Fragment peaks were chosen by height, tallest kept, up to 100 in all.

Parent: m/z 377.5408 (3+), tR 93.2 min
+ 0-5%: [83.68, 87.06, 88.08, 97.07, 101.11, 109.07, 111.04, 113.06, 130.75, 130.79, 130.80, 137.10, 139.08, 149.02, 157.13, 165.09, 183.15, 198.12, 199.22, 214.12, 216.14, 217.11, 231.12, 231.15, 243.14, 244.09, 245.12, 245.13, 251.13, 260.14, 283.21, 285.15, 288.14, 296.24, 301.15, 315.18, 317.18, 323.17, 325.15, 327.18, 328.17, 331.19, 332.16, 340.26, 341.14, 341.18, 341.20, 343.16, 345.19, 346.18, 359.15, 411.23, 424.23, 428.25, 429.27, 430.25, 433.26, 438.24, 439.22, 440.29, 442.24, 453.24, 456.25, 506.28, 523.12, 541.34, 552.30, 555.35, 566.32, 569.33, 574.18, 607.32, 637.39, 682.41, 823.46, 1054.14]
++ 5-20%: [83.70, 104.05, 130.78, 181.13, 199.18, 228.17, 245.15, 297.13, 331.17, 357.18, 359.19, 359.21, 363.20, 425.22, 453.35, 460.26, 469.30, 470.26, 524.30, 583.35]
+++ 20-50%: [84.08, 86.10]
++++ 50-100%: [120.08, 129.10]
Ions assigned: {"84.08": "K-NH3 immonium", "101.11": "a1", "104.05": "M immonium", "120.08": "F immonium", "198.12": "b2-H2O", "216.14": "b2", "297.13": "y2", "332.16": "SFP internal", "345.19": "b3-H2O", "346.18": "b3-NH3", "359.21": "VKM internal", "363.20": "b3", "425.22": "y3", "442.24": "b4-H2O", "460.26": "b4", "506.28": "y4-H2O", "524.30": "y4", "607.32": "b5"}
Sequence: KSFPFVKMF (confidence 0.99)
PTMs: none
Calculated mass: 1129.5994 Da
Cleavages seen: 6 of 8
Protein: Collagen alpha-6(VI) chain (COL6A6, A6NMZ7)
Protein positions: 41-49

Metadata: The biological material was derived from Homo sapiens. Sample conditions: material: leukemic blasts; clinical group: acute myeloid leukemia; extract: MHC class I peptides. No enzymatic digestion preceded the measurement of these peptides. Run on Q Exactive HF.